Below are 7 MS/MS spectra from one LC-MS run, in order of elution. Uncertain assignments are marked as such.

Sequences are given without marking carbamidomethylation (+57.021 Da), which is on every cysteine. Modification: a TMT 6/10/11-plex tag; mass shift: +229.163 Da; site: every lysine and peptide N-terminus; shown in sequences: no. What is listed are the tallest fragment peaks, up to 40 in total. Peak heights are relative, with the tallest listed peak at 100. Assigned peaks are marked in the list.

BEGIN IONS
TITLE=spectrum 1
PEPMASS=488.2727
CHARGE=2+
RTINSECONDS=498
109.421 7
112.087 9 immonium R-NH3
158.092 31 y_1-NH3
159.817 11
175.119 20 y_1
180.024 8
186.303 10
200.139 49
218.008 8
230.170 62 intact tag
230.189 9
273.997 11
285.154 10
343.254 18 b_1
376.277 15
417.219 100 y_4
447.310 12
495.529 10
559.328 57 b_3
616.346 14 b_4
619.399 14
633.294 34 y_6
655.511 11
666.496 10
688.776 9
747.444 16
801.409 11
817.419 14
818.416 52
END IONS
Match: LTDGQGR
Confidence: probable
Modifications: only the fixed ones; Molecular formula: C37[13C]4H71N12[15N]O14; Calculated mass: 974.5348 Da; Bonds covered: 4 of 6; Precursor neutral mass: 974.531 Da

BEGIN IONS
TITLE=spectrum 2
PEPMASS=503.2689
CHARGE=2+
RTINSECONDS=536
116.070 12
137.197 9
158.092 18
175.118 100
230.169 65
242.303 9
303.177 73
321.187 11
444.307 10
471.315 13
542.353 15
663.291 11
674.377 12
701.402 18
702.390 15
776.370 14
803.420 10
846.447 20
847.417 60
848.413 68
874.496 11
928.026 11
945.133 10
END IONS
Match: no reliable match
Precursor neutral mass: 1004.523 Da

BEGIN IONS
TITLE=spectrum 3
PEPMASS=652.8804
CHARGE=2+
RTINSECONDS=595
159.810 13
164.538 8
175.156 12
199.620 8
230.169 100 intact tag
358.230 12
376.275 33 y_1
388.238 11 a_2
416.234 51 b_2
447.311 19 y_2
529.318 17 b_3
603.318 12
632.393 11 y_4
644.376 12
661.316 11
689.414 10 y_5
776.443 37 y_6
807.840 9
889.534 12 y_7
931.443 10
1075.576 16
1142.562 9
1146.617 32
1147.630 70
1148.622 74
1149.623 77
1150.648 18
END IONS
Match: GEISGGQAK
Confidence: probable
Modifications: only the fixed ones; Molecular formula: C50[13C]8H99N13[15N]2O18; Calculated mass: 1303.7502 Da; Bonds covered: 6 of 8; Precursor neutral mass: 1303.746 Da

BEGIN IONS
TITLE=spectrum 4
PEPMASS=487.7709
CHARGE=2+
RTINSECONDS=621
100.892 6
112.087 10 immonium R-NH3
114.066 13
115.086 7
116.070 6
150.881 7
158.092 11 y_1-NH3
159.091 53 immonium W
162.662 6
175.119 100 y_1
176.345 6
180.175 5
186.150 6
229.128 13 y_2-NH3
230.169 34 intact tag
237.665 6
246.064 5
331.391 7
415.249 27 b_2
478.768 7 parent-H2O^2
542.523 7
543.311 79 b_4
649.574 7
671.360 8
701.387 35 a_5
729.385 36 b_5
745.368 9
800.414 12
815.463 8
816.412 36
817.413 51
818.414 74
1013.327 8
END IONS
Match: GQAGWAR
Confidence: favoured
Precursor neutral mass: 973.527 Da

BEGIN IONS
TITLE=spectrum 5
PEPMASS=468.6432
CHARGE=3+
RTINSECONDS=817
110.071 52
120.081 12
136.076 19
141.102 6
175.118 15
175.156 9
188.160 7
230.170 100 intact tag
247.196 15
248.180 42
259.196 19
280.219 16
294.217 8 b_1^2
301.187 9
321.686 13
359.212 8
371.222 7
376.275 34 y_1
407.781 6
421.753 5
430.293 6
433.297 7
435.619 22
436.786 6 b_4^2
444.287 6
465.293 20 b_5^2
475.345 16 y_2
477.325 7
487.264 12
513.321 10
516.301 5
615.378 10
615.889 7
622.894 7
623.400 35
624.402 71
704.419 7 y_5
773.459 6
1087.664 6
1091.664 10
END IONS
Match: KLGDGVK
Confidence: probable
Modifications: only the fixed ones; Molecular formula: C55[13C]12H117N12[15N]3O16; Calculated mass: 1402.9116 Da; Bonds covered: 5 of 6; Precursor neutral mass: 1402.908 Da

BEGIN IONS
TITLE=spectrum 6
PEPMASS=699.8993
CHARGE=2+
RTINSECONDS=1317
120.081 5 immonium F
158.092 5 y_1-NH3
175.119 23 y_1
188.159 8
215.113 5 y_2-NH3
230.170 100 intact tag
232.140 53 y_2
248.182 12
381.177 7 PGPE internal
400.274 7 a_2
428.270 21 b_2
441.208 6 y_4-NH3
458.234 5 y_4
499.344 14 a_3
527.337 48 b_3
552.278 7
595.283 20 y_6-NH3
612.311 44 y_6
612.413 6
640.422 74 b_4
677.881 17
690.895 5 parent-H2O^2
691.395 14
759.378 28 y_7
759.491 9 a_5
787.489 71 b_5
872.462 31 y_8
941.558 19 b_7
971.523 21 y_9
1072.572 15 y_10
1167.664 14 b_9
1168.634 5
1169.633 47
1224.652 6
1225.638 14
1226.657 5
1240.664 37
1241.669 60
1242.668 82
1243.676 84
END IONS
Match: PTVIFPGPEGR
Confidence: secure
Modifications: only the fixed ones; Molecular formula: C62[13C]4H104N15[15N]O17; Calculated mass: 1397.7870 Da; Bonds covered: 8 of 10; Precursor neutral mass: 1397.784 Da

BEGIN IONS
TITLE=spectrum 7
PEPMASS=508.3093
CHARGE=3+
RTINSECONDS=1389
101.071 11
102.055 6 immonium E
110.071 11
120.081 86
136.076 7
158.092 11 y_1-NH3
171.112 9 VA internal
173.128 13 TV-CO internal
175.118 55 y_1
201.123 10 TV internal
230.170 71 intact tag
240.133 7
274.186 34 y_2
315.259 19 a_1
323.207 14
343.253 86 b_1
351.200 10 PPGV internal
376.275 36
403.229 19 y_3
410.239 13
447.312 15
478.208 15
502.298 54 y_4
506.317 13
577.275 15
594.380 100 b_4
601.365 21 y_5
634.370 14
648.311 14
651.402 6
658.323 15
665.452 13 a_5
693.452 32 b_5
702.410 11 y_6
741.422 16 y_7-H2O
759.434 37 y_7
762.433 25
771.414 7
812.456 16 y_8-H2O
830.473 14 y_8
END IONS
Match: LPPGVAGTVVEVR
Confidence: secure
Modifications: only the fixed ones; Molecular formula: C66[13C]4H120N17[15N]O19; Calculated mass: 1521.9082 Da; Bonds covered: 10 of 12; Precursor neutral mass: 1521.906 Da

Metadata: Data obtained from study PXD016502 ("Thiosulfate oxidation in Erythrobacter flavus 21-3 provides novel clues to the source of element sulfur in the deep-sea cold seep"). Sampled organism(s): Qipengyuania flava. Conditions of this sample: strain: 21-3; genome: CP032228; material: cells; genotype: wild type; medium: 2216E marine broth in artificial seawater. Cleaved with trypsin. Spectra were acquired by HCD fragmentation; the instrument was Q Exactive Plus.